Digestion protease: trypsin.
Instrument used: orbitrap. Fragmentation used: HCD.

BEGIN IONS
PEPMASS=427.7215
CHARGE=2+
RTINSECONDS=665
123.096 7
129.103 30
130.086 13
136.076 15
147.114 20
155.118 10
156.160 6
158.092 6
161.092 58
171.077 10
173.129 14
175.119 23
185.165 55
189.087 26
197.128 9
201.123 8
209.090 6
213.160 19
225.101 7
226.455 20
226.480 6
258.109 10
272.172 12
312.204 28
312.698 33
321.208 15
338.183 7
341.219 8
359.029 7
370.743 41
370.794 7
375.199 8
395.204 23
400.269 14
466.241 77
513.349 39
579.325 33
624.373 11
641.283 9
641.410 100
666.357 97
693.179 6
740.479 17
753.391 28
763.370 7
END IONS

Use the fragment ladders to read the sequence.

The precursor appears at m/z 427.7215 with charge 2+; its neutral mass is 853.428 Da.

y series, reading in from the C-terminus, initial value water plus a proton (19.018):
y1 175.119: +156.101 = R
y2 338.183: +163.064 = Y
y3 395.204: +57.021 = G
y4 466.241: +71.037 = A
y5 579.325: +113.084 = L/I
y6 666.357: +87.032 = S
y7 753.391: +87.034 = S
Subtract the last y ion from the whole peptide (MH+): 101.04 = T

Match = TSSLAGYR, mass (calc.) = 853.429 Da. The steps do not tell L from I, so the letters chosen there are not shown by the ladders.

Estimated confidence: confident, 99%
Interpreted peaks: 666.357 is y6, 466.241 is y4, 161.092 is a2, 579.325 is y5, 753.391 is y7, 189.087 is b2, 175.119 is y1, 395.204 is y3, 136.076 is imm Y, 173.129 is int. SL-CO, 258.109 is b3-H2O, 171.077 is b2-H2O, 201.123 is int. SL, 338.183 is y2, 158.092 is y1-NH3